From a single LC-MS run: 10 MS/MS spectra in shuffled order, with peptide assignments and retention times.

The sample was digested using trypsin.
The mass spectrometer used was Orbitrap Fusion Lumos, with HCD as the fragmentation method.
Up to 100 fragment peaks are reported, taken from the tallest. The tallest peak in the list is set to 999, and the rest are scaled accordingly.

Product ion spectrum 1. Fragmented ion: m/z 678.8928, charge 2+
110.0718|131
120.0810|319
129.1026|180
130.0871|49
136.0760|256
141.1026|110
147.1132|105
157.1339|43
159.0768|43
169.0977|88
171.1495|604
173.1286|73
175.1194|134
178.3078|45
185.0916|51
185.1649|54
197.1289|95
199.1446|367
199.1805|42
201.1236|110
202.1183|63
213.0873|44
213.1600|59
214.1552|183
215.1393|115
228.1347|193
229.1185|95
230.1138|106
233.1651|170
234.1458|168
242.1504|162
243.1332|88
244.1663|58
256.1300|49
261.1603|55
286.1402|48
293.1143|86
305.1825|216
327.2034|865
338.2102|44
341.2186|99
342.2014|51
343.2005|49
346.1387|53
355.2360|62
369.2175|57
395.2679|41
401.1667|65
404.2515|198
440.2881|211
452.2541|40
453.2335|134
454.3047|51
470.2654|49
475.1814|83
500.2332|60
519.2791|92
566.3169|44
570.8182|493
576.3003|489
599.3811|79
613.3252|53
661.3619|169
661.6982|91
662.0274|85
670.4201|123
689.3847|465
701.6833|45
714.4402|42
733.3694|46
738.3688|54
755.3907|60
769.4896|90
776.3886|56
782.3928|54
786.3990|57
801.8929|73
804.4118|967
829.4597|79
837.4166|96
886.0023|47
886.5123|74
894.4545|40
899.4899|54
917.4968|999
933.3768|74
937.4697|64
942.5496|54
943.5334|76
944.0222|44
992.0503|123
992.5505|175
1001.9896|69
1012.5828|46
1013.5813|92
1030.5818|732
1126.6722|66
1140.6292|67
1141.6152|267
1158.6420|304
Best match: VVQLLDLGDVASK (almost certain, 99%)
Fragment annotation: 147.11 y1, 234.15 y2, 305.18 y3, 404.25 y4, 519.28 y5, 576.30 y6, 689.38 y7, 804.41 y8, 917.50 y9, 1030.58 y10, 1158.64 y11, 199.14 b2, 327.20 b3, 440.29 b4, 129.10 y1-H2O, 130.09 y1-NH3, 786.40 y8-H2O, 899.49 y9-H2O, 1140.63 y11-H2O, 1141.62 y11-NH3, 570.82 y11-H2O++, 171.15 a2, 159.08 AS internal, 201.12 LD-CO internal, 214.16 QL-CO internal, 228.13 VQ internal, 229.12 LD internal, 242.15 QL internal, 286.14 DLG internal, 341.22 VQL internal, 342.20 LLD internal, 355.24 QLL internal, 401.17 DLGD internal, 454.30 VQLL internal, 470.27 QLLD internal
RT: 50.1 min

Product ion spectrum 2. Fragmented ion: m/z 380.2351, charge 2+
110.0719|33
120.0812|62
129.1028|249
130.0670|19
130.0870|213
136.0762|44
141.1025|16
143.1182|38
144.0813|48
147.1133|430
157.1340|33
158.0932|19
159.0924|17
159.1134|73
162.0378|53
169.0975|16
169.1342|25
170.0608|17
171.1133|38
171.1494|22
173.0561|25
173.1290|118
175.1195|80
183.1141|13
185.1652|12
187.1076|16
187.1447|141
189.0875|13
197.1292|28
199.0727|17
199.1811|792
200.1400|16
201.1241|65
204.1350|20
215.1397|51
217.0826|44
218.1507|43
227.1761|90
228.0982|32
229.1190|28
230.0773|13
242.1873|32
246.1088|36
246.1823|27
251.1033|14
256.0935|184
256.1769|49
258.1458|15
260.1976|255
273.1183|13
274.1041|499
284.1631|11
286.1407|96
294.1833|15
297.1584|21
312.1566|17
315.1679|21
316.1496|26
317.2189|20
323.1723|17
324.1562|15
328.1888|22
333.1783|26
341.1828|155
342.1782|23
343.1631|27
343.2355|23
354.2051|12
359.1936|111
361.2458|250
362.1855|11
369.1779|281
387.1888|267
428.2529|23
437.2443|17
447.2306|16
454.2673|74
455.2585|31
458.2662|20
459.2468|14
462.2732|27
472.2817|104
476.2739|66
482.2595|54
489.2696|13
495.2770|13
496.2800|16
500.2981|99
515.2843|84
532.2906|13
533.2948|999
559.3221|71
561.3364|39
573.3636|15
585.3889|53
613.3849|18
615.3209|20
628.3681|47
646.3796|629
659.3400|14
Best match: LLGDTIK (almost certain, 99%)
Fragment annotation: 147.11 y1, 260.20 y2, 361.25 y3, 476.27 y4, 533.29 y5, 646.38 y6, 227.18 b2, 129.10 y1-H2O, 130.09 y1-NH3, 242.19 y2-H2O, 343.24 y3-H2O, 458.27 y4-H2O, 459.25 y4-NH3, 515.28 y5-H2O, 258.15 y5-H2O++, 628.37 y6-H2O, 482.26 b5-H2O, 199.18 a2, 143.12 LG-CO internal, 171.11 LG internal, 173.06 GD internal, 187.14 TI-CO internal, 189.09 DT-CO internal, 197.13 TI-H2O internal, 199.07 DT-H2O internal, 215.14 TI internal, 217.08 DT internal, 256.09 GDT-H2O internal, 274.10 GDT internal, 286.14 LGD internal, 387.19 LGDT internal
RT: 20.4 min

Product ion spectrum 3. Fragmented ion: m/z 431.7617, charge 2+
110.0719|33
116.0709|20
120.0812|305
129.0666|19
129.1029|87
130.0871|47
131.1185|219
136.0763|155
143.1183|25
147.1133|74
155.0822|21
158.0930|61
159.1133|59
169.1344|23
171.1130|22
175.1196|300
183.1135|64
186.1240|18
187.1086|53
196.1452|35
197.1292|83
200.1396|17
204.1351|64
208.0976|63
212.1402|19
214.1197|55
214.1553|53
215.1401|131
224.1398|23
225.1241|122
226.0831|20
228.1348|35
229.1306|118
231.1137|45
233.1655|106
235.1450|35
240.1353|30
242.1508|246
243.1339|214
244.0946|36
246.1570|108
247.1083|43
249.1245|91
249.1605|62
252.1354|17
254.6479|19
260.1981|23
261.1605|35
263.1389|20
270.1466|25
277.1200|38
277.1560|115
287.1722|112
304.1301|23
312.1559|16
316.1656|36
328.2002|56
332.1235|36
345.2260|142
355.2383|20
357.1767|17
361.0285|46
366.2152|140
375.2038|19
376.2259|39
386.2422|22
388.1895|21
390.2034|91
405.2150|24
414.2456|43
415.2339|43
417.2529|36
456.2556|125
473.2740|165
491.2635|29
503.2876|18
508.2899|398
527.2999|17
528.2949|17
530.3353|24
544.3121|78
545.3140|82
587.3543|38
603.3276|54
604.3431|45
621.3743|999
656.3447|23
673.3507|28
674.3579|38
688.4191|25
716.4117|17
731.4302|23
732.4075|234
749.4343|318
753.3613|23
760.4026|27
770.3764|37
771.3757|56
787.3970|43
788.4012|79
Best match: IQLYVAR (almost certain, 99%)
Fragment annotation: 175.12 y1, 246.16 y2, 345.23 y3, 508.29 y4, 254.65 y4++, 621.37 y5, 749.43 y6, 242.15 b2, 355.24 b3, 158.09 y1-NH3, 229.13 y2-NH3, 328.20 y3-NH3, 491.26 y4-NH3, 604.34 y5-NH3, 732.41 y6-NH3, 224.14 b2-H2O, 225.12 b2-NH3, 214.16 a2, 143.12 VA-CO internal, 171.11 VA internal, 235.15 YV-CO internal, 249.16 LY-CO internal, 263.14 YV internal, 277.16 LY internal, 376.23 LYV internal, 405.22 QLY internal, 136.08 immonium Y
RT: 26.7 min

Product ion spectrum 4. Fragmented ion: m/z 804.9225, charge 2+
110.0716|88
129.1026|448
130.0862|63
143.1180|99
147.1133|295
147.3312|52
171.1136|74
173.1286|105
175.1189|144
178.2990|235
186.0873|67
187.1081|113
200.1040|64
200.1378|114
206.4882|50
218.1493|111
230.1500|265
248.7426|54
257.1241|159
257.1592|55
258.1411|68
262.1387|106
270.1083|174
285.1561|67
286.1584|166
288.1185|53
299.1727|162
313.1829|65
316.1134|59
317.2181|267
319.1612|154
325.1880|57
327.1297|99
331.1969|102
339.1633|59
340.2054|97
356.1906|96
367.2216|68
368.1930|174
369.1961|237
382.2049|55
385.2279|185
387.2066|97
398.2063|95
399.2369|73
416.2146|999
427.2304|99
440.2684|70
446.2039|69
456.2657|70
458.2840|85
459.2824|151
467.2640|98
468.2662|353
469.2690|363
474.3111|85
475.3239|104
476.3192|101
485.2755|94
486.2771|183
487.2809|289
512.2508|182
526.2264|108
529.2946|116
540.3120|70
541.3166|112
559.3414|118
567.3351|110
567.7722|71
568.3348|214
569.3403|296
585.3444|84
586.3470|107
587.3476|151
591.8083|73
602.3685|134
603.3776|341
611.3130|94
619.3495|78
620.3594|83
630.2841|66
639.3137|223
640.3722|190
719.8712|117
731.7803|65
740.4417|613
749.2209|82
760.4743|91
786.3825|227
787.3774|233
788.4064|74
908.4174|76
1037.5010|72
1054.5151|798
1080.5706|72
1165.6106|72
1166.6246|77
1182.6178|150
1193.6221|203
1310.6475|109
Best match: VAQGAKPGEGGQLPGDK (almost certain, 99%)
Fragment annotation: 147.11 y1, 262.14 y2, 319.16 y3, 416.21 y4, 529.29 y5, 1054.52 y11, 1182.62 y12, 591.81 y12++, 1310.65 y14, 719.87 y15++, 171.11 b2, 299.17 b3, 356.19 b4, 427.23 b5, 1193.62 b13, 129.10 y1-H2O, 130.09 y1-NH3, 398.21 y4-H2O, 1037.50 y11-NH3, 339.16 b4-NH3, 143.12 a2, 399.24 a5, 257.12 AQG internal, 257.16 GAK internal, 270.11 PGD internal, 526.23 PGEGGQ internal
RT: 13.2 min

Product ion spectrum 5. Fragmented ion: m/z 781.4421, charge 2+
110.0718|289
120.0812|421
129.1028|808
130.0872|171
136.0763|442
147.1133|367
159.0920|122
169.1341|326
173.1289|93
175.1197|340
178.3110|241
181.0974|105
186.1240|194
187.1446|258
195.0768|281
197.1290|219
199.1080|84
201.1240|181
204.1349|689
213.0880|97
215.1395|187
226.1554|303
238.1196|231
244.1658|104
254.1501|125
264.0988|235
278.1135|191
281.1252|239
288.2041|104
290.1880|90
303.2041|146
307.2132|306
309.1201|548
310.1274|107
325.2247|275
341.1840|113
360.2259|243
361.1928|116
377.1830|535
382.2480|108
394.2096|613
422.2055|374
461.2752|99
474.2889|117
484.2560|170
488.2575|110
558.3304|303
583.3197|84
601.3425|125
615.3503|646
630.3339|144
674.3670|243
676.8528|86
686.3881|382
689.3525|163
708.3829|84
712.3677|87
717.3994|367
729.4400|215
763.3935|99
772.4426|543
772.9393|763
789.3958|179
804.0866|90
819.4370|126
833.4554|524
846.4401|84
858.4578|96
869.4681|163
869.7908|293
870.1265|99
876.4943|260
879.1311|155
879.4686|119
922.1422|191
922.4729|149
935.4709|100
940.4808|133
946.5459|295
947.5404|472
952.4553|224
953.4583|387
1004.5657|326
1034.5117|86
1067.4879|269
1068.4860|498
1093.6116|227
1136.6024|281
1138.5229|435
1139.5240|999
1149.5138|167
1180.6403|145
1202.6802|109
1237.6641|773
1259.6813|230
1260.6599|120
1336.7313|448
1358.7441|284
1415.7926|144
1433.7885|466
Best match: KPVGSFLFAGPTGVGK (almost certain, 99%)
Fragment annotation: 147.11 y1, 204.13 y2, 303.20 y3, 360.23 y4, 461.28 y5, 558.33 y6, 615.35 y7, 686.39 y8, 833.46 y9, 946.55 y10, 1093.61 y11, 1180.64 y12, 1237.66 y13, 1336.73 y14, 1433.79 y15, 717.40 y15++, 226.16 b2, 325.22 b3, 382.25 b4, 729.44 b7, 876.49 b8, 947.54 b9, 1004.57 b10, 1259.68 b13, 1358.74 b14, 1415.79 b15, 708.38 b15++, 129.10 y1-H2O, 130.09 y1-NH3, 186.12 y2-H2O, 307.21 b3-H2O, 772.44 precursor-H2O++, 772.94 precursor-NH3++, 169.13 PV-CO internal, 181.10 PT-H2O internal, 197.13 PV internal, 199.11 PT internal, 254.15 PVG internal, 341.18 PVGS internal, 120.08 immonium F
RT: 41.2 min

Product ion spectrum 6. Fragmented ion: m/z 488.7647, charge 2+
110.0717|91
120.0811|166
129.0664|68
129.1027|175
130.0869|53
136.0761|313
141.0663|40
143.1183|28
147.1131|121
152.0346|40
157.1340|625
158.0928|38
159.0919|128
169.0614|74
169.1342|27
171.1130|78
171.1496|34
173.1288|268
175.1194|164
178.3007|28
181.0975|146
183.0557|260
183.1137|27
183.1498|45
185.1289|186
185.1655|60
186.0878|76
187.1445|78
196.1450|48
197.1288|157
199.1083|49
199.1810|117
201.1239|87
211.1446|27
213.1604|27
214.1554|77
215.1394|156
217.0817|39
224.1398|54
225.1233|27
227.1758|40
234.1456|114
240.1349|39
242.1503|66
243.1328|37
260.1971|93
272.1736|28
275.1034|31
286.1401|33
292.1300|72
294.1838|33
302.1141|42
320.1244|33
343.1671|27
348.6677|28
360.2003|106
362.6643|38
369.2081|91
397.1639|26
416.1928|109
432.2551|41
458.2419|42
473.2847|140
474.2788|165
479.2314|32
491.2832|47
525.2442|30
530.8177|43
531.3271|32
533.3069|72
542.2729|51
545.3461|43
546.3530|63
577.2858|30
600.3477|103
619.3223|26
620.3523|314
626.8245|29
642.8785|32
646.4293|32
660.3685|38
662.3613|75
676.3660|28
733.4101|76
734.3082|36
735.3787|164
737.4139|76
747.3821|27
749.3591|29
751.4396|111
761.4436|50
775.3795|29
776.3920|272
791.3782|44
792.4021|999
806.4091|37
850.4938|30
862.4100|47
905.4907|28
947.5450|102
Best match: ALGDFINAR (almost certain, 99%)
Fragment annotation: 175.12 y1, 360.20 y3, 473.28 y4, 620.35 y5, 735.38 y6, 792.40 y7, 905.49 y8, 185.13 b2, 242.15 b3, 158.09 y1-NH3, 775.38 y7-NH3, 224.14 b3-H2O, 157.13 a2, 214.16 a3, 286.14 LGD internal, 320.12 GDF internal, 120.08 immonium F
RT: 37.0 min

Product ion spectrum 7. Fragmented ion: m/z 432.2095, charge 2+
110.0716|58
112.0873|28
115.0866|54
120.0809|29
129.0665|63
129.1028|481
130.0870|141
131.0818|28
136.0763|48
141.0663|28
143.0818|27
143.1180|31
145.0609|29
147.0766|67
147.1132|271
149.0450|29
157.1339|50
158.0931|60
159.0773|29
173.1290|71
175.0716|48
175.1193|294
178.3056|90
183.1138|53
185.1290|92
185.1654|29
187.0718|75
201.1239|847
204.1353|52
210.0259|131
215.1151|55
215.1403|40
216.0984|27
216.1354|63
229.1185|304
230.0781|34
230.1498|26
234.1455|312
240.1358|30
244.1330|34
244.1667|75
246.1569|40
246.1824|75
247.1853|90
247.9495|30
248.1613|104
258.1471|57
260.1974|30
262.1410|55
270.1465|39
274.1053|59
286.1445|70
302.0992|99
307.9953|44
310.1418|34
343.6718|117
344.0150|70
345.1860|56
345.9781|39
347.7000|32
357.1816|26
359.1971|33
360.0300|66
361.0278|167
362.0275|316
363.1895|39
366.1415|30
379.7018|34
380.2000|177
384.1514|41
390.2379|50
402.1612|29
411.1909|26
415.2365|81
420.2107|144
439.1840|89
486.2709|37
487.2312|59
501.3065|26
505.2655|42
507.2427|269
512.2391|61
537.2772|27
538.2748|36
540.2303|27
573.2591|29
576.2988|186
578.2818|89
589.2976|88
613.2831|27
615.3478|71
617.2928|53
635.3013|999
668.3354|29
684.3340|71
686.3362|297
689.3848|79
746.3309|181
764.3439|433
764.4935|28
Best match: VEGASGESK (almost certain, 99%)
Fragment annotation: 147.11 y1, 234.15 y2, 363.19 y3, 420.21 y4, 507.24 y5, 578.28 y6, 635.30 y7, 764.34 y8, 229.12 b2, 286.14 b3, 357.18 b4, 129.10 y1-H2O, 130.09 y1-NH3, 216.14 y2-H2O, 617.29 y7-H2O, 746.33 y8-H2O, 201.12 a2, 258.15 a3, 129.07 GA internal, 131.08 AS-CO internal, 141.07 AS-H2O internal, 145.06 SG internal, 159.08 AS internal, 187.07 EG internal, 216.10 GAS internal, 274.11 SGE internal
Likely interfering peptide: SSLADKDK, 2+, precursor 432.23. Ions: 175.07 b2, 262.14 y2, 390.24 y3, 505.27 y4, 576.30 y5, 689.38 y6
RT: 0.0 min

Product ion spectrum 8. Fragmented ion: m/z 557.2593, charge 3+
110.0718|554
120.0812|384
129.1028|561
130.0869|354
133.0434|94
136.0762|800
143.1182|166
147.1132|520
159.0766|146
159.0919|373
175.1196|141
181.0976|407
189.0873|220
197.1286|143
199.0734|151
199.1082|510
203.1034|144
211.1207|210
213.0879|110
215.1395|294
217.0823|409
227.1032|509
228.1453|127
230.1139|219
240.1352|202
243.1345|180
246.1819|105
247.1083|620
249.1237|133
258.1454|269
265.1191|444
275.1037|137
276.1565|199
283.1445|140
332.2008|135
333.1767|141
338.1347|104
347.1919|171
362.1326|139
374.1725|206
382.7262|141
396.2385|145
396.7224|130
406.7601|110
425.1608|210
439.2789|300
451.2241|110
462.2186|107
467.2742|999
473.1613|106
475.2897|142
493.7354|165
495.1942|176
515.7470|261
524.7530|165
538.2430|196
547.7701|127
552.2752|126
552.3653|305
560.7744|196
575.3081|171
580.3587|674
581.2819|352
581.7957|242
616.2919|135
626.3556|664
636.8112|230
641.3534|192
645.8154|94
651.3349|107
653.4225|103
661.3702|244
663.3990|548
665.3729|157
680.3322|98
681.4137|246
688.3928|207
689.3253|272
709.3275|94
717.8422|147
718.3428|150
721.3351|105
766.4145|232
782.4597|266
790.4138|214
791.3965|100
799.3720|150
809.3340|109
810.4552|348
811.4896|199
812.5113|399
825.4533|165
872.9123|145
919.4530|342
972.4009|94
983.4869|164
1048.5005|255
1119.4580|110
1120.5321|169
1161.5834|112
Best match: EYSELEEEWKAEK (almost certain, 99%)
Fragment annotation: 147.11 y1, 276.16 y2, 347.19 y3, 475.29 y4, 661.37 y5, 790.41 y6, 919.45 y7, 1048.50 y8, 524.75 y8++, 1161.58 y9, 645.82 y10++, 689.33 y11++, 129.10 y1-H2O, 130.09 y1-NH3, 258.15 y2-H2O, 451.22 y7-H2O++, 515.75 y8-H2O++, 636.81 y10-H2O++, 680.33 y11-H2O++, 275.10 b2-H2O, 362.13 b3-H2O, 265.12 a2, 136.08 immonium Y, 159.09 immonium W
RT: 34.3 min

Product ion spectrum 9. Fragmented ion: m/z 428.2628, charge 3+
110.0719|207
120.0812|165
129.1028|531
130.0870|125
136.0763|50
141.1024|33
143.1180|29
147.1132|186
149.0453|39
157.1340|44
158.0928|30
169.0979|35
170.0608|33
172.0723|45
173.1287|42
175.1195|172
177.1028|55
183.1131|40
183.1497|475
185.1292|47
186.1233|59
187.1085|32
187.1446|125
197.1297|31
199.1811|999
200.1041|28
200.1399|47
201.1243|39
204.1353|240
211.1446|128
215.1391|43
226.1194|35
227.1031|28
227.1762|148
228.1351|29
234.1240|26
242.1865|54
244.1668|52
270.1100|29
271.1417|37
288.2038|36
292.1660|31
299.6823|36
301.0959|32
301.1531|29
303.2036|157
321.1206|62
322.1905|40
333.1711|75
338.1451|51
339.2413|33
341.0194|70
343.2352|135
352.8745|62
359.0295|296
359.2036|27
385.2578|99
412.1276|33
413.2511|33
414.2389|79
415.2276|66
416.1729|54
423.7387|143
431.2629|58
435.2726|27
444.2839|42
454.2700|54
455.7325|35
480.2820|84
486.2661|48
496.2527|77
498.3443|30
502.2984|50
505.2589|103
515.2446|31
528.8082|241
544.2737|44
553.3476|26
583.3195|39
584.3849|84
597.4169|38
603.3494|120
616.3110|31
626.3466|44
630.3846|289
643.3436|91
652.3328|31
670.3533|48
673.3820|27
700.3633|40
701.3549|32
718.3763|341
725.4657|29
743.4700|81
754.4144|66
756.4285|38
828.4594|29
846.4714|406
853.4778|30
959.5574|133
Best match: LIPLKDTAQVGK (almost certain, 99%)
Fragment annotation: 147.11 y1, 204.14 y2, 303.20 y3, 431.26 y4, 502.30 y5, 603.35 y6, 718.38 y7, 846.47 y8, 423.74 y8++, 959.56 y9, 480.28 y9++, 528.81 y10++, 352.87 y10+++, 227.18 b2, 129.10 y1-H2O, 130.09 y1-NH3, 186.12 y2-H2O, 187.11 y2-NH3, 413.25 y4-H2O, 414.24 y4-NH3, 700.36 y7-H2O, 701.35 y7-NH3, 828.46 y8-H2O, 415.23 y8-NH3++, 199.18 a2, 301.15 TAQ internal, 339.24 PLK internal, 454.27 PLKD internal
RT: 20.4 min

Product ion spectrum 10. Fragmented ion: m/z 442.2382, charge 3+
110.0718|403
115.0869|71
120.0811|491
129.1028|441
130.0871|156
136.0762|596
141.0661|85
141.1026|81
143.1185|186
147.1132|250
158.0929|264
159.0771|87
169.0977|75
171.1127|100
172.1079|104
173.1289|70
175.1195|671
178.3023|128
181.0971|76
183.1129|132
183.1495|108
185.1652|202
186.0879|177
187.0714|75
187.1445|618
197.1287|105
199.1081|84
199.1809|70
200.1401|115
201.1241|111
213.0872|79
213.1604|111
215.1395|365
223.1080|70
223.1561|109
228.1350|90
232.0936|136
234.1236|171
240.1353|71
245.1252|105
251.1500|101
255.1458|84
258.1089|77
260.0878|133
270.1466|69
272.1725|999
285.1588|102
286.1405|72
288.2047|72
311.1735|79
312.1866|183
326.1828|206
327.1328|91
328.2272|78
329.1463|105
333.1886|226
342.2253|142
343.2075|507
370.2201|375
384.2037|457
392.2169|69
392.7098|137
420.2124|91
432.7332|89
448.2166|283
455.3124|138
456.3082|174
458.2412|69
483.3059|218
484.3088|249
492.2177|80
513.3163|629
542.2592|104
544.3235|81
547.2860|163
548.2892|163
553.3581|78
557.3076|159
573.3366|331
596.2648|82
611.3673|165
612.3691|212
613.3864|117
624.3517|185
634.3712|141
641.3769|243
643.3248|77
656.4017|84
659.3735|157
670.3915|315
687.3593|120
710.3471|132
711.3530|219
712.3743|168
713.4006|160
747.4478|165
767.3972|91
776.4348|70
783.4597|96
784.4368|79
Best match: NAVDAAAAQGIPAR (almost certain, 98%)
Fragment annotation: 175.12 y1, 343.21 y3, 172.11 y3++, 513.32 y5, 641.38 y6, 783.46 y8, 186.09 b2, 285.16 b3, 542.26 b6, 326.18 y3-NH3, 624.35 y6-NH3, 596.26 b7-NH3, 158.09 a2
Likely interfering peptide: RGGVIQYVDASR, 3+, precursor 440.91. Ions: 333.19 y3, 370.22 b4, 448.22 y4, 483.31 b5, 547.29 y5, 611.37 b6, 710.35 y6
RT: 23.6 min